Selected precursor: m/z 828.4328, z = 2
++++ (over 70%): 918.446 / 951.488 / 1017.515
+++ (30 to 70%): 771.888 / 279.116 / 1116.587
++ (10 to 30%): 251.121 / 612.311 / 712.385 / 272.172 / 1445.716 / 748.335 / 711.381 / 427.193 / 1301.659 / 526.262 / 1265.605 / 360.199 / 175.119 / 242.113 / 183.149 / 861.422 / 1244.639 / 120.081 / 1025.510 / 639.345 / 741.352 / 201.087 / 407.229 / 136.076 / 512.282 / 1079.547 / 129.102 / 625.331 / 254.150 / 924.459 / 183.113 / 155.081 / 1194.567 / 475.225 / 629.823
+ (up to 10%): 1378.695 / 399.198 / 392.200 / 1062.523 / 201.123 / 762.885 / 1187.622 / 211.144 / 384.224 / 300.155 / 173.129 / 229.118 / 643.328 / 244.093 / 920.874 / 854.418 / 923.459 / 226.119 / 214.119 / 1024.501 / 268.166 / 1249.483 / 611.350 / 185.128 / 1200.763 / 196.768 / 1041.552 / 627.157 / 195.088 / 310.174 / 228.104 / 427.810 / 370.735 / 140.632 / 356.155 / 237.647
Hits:
1) LPGSGGAVVGLC(+57.02)LDNAR, 0.99
Modifications: carbamidomethylation on C12 | Chemical formula: C69H118N22O23S | Calculated monoisotopic mass: 1654.8461 Da | Bonds covered: 14 of 16 | Source protein: Glucuronokinase with putative uridyl pyrophosphorylase (A0A8C4DY47) | Residues: 557-573 | Residues the ladder does not order: C12-L13, N15-A16
Matched peaks: 175.119 y1, 360.199 y3, 475.225 y4, 748.335 y6, 861.422 y7, 918.446 y8, 1017.515 y9, 1116.587 y10, 1187.622 y11, 1244.639 y12, 1301.659 y13, 1445.716 y15, 771.888 y16²⁺, 211.144 b2, 268.166 b3, 639.345 b8, 762.885 y16-H2O²⁺, 183.149 a2, 611.350 a8, 242.113 internal PGS, 356.155 internal PGSGG, 427.193 internal PGSGGA

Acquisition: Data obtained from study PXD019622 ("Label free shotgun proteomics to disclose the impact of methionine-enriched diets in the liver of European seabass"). The specimen is from Dicentrarchus labrax. Sample details: material: liver; time: 85 days of feeding. Proteolytic enzyme: trypsin. Acquisition was done on Q Exactive.